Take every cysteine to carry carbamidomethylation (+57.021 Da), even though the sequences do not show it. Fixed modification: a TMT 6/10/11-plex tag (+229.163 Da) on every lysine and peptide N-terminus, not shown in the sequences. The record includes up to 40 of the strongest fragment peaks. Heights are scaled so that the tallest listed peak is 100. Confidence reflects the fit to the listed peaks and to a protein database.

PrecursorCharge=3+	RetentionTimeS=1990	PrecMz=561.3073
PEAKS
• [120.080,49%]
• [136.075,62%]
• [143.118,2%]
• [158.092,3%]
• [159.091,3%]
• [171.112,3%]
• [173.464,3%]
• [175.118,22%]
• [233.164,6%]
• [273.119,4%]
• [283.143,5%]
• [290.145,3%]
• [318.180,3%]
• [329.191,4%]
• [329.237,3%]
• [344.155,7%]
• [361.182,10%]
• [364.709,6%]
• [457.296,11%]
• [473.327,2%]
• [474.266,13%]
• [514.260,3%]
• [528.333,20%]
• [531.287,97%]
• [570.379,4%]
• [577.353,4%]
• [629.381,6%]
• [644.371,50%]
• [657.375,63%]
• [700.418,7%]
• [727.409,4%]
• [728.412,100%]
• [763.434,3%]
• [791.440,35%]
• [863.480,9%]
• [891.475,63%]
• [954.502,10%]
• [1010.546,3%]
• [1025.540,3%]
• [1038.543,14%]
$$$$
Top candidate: VGAAEAYFLGIADR (firm)
PTMs: only the fixed ones | Mass error: -2.2 ppm | Matched intensity: 94% | Cleavages seen: 12 of 13 | Protein: Uncharacterized protein (CTHT_0018780, G0S2X0) | Residues: 243-256 | Species: Chaetomium thermophilum | Precursor neutral mass: 1680.900 Da | Stretches of unproven order: G2-A3
Interpreted peaks:
ion	m/z
y(1)	175.118
y(2)	290.145
y(3)	361.182
y(4)	474.266
y(5)	531.287
y(6)	644.371
y(7)	791.440
y(8)	954.502
y(9)	1025.540
b(1)	329.237
b(3)	457.296
b(4)	528.333
b(5)	657.375
b(6)	728.412
b(7)	891.475
b(8)	1038.543
y(1)-NH3	158.092
y(2)-NH3	273.119
y(3)-NH3	344.155
y(5)-NH3	514.260
a(5)	629.381
a(6)	700.418
a(7)	863.480
a(8)	1010.546
int LG-CO	143.118
int LG	171.112
int FLG	318.180
imm F	120.080
imm Y	136.075

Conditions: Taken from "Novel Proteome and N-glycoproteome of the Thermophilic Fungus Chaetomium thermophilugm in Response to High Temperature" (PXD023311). The biological source of the sample is Thermochaetoides thermophila. Sample details: strain: CGMCC 3.17990; material: mycelium; medium: CCM medium; time: 3 days growth; temperature: 30, 50 and 55 °C mixed in one TMT set; fraction: 8. Proteins were subjected to digestion with trypsin. Spectra were recorded on Q Exactive Plus using HCD fragmentation.